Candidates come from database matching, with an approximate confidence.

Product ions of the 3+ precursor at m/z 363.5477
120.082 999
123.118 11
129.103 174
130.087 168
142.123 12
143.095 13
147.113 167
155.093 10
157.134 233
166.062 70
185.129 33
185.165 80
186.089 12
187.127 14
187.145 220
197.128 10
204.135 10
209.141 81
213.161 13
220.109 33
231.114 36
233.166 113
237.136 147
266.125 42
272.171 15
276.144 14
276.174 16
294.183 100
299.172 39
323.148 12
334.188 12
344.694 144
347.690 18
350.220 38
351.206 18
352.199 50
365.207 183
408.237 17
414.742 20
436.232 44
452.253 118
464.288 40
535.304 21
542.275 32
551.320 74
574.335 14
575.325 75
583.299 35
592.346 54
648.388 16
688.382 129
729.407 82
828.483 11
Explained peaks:
147.113 y1 +K
294.183 y2 +F
204.135 y3^2+ +I
464.288 y4 +G
592.346 y5 +Q
729.407 y6 +H
365.207 y6^2+
828.483 y7 +V
414.742 y7^2+
129.103 y1-H2O
130.087 y1-NH3
276.174 y2-H2O
575.325 y5-NH3
233.166 a2
185.165 internal LV-CO
186.089 internal QG
209.141 internal VH-CO
213.161 internal LV
237.136 internal VH
266.125 internal HQ
299.172 internal QGI
323.148 internal HQG
350.220 internal LVH
436.232 internal HQGI
120.082 F immonium
Possible identities:
1. FLVHQGIFK (prob. 95%)
Modified residues: none; Theoretical neutral mass: 1087.6179 Da; Precursor mass error: +3.1 ppm; Share of listed intensity explained: 66%; Observed mass: 1087.621 Da; Residues whose order the peaks leave open: F1-L2

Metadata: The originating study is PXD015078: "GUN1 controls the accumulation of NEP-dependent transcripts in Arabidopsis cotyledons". The material is from Arabidopsis thaliana. Proteins were cut into peptides with trypsin. These spectra were measured on Q Exactive.